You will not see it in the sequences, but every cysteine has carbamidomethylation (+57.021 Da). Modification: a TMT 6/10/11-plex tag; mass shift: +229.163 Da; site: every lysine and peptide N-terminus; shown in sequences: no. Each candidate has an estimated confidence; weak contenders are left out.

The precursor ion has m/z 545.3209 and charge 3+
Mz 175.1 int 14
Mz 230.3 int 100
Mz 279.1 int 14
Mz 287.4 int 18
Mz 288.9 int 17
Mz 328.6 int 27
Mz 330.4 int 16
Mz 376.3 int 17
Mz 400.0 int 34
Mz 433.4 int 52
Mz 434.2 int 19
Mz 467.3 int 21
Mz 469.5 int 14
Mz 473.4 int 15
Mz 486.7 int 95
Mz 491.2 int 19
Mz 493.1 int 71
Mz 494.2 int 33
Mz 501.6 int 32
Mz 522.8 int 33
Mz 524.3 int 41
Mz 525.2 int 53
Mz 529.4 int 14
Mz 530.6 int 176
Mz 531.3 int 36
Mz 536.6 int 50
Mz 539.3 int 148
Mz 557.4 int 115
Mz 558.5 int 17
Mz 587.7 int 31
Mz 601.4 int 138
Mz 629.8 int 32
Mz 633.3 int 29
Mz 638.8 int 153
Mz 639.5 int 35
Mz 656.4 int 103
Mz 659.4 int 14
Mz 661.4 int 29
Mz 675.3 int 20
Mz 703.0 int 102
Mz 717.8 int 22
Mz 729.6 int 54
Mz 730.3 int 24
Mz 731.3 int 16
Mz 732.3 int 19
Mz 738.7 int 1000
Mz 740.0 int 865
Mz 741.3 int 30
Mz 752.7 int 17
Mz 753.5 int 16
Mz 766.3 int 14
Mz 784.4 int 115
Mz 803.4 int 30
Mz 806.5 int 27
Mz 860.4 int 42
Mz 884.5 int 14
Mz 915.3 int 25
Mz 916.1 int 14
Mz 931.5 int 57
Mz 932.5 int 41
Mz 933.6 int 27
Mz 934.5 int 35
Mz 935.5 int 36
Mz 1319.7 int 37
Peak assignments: nothing assigned
Possible peptides: not identified
Neutral mass: 1632.941 Da

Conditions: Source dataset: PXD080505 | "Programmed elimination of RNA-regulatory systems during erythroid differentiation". Organisms in this study: Homo sapiens and Mus musculus. The study asks how the CTLH (GID) ubiquitin ligase complex, directed by YPEL5, eliminates RNA-regulatory proteins during late erythropoiesis. These runs are the 12 basic reversed-phase fractions of one TMT-multiplexed proteomics experiment on sorted blood reticulocytes, apparently comparing mice deficient in UBE2H or MAEA (CTLH pathway components) with controls. Experimental condition: material: sorted blood reticulocytes; method: TMT multiplexed, SPS-MS3 with FAIMS; fraction: BPRP fraction 12. Digest: trypsin. Fragmentation type: CID. Fragment masses are of low resolution, good to about 0.5 m/z.